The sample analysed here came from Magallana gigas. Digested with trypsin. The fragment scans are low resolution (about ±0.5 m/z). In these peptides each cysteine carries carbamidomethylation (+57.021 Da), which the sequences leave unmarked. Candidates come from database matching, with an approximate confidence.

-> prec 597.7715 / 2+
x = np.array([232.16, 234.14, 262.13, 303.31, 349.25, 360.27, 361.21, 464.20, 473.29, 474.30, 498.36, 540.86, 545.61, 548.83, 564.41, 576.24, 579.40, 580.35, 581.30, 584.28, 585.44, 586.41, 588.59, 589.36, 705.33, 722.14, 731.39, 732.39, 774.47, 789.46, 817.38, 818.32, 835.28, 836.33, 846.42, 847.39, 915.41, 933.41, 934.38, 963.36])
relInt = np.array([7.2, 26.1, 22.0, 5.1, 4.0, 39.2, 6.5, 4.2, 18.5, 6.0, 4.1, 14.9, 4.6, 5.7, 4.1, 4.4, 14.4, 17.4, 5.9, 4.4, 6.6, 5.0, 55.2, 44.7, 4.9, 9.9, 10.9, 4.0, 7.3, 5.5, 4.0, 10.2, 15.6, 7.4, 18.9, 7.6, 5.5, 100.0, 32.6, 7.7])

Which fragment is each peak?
[(232.16, "y2"), (303.31, "y3"), (360.27, "y4"), (473.29, "y5"), (731.39, "y7"), (846.42, "y8"), (933.41, "y9"), (540.86, "y10 2+"), (262.13, "b2"), (349.25, "b3"), (464.20, "b4"), (722.14, "b6"), (835.28, "b7"), (963.36, "b9"), (584.28, "y6-H2O"), (915.41, "y9-H2O"), (576.24, "b5-NH3"), (705.33, "b6-NH3"), (817.38, "b7-H2O"), (818.32, "b7-NH3"), (234.14, "a2"), (588.59, "prec-H2O 2+"), (361.21, "y4 isotope"), (474.30, "y5 isotope"), (732.39, "y7 isotope"), (836.33, "b7 isotope"), (847.39, "y8 isotope"), (934.38, "y9 isotope")]

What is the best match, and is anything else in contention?
NFSDEEIGAGR
Probability: 99%
Close rivals: none

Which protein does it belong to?
Uncharacterized protein (CGI_10007879, K1PND3), residues 241 to 251 (shared; other genes: 11).